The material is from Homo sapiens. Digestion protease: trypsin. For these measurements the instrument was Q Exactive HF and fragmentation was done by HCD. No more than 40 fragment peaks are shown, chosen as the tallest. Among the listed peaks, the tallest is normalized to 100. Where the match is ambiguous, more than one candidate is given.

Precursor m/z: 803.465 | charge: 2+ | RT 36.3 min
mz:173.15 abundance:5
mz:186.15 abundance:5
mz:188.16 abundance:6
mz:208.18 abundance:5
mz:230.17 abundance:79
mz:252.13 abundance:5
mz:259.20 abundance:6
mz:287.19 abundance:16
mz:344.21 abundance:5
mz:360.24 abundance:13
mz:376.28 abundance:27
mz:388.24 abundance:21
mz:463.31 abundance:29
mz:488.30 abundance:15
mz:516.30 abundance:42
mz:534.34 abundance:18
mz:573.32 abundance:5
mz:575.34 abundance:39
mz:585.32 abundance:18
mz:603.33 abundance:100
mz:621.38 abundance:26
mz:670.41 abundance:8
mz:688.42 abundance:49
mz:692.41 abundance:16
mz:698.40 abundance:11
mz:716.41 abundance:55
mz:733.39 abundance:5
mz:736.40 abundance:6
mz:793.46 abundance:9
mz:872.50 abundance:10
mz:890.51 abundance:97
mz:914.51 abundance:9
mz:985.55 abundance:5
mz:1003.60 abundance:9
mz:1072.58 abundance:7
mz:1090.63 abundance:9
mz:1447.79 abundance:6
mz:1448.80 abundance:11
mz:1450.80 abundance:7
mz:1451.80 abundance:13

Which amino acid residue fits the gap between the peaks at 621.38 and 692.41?
Difference 71.03, in line with alanine (A) (residue mass 71.04).

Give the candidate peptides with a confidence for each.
{"(+229.16)-GTQSLPTASASK(+229.16)": "99%"}

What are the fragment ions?
376.28 y1, 463.31 y2, 534.34 y3, 621.38 y4, 692.41 y5, 793.46 y6, 890.51 y7, 1003.60 y8, 1090.63 y9, 287.19 b1, 388.24 b2, 516.30 b3, 603.33 b4, 716.41 b5, 914.51 b7, 985.55 b8, 1072.58 b9, 872.50 y7-18, 585.32 b4-18, 698.40 b5-18, 259.20 a1, 360.24 a2, 488.30 a3, 575.34 a4, 688.42 a5, 230.17 cleaved tag

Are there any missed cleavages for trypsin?
No.

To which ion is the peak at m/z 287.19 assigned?
m/z 287.19 represents b1, namely the first residue (G), charge 1+.

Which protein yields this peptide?
Lipid droplet-regulating VLDL assembly factor AUP1 (AUP1, Q9Y679), residues 348 to 359.

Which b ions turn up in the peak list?
b1, b2, b3, b4, b5, b7, b8 and b9.